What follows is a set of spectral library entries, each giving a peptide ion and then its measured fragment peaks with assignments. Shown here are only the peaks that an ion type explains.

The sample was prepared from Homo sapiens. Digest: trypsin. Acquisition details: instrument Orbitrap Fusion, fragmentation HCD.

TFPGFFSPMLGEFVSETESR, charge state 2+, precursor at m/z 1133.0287
"120.081","1593" [imm. F]
"155.081","1913" [internal PG]
"221.129","1479" [a2]
"249.123","491" [b2]
"262.151","936" [y2]
"302.150","3669" [internal FPG]
"449.219","1371" [internal FPGF]
"492.241","1106" [y4]
"532.256","578" [b5-18]
"536.250","1907" [internal PGFFS]
"708.315","2198" [y6]
"741.350","461" [y13(2+)]
"741.854","569" [y13(2+) 13C]
"807.383","1061" [y7]
"954.454","1978" [y8]
"999.968","457" [y18-18(2+)]
"1000.470","788" [y18-18(2+) 13C]
"1008.976","1428" [y18(2+)]
"1009.476","3215" [y18(2+) 13C]
"1083.494","916" [y9]
"1140.517","5854" [y10]
"1253.601","2035" [y11]
"1384.638","894" [y12]
"1481.695","10000" [y13]
"1568.730","4148" [y14]
"1569.726","4856" [y14 13C]
"1715.800","1799" [y15]
"1716.798","2563" [y15 13C]
Estimated confidence: secure

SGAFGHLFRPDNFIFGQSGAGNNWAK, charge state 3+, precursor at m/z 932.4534
"120.080","2935" [imm. F]
"159.091","1124" [imm. W]
"216.097","1127" [b3]
"218.150","1206" [y2]
"557.248","1257" [b6]
"593.296","3020" [b11(2+)]
"650.315","4131" [b12(2+)]
"670.334","1188" [b7]
"689.337","2581" [y6]
"723.849","10000" [b13(2+)]
"780.391","2954" [b14(2+)]
"817.397","4937" [b8]
"853.921","1107" [b15(2+)]
"904.422","4749" [y9]
"973.504","2113" [b9]
"1015.470","1091" [y10-17]
"1072.489","1181" [y11-17]
"1089.511","5352" [y11]
"1120.037","1066" [y20(2+)]
"1185.592","1014" [b11]
"1236.573","5137" [y12]
Estimated confidence: secure

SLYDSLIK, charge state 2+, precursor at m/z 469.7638
"129.102","226" [y1-18]
"130.086","306" [y1-17]
"136.076","1755" [imm. Y]
"147.113","733" [y1]
"173.128","10000" [a2]
"201.123","899" [b2]
"242.186","166" [y2-18]
"260.197","1232" [y2]
"279.098","873" [internal YD]
"298.139","706" [internal DSL-18]
"316.153","204" [internal DSL]
"348.118","1437" [internal YDS-18]
"366.130","2156" [internal YDS]
"429.234","201" [internal DSLI]
"451.219","807" [a4]
"460.316","1492" [y4]
"461.203","1289" [b4-18]
"479.216","1041" [b4]
"738.403","4126" [y6]
Estimated confidence: secure

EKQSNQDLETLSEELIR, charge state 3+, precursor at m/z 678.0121
"175.118","648" [y1]
"240.135","820" [b2-18]
"530.326","779" [y4]
"659.361","3586" [y5]
"746.404","10000" [y6]
"830.364","2234" [b7]
"859.481","2678" [y7]
"960.531","3965" [y8]
"1089.585","2563" [y9]
Estimated confidence: secure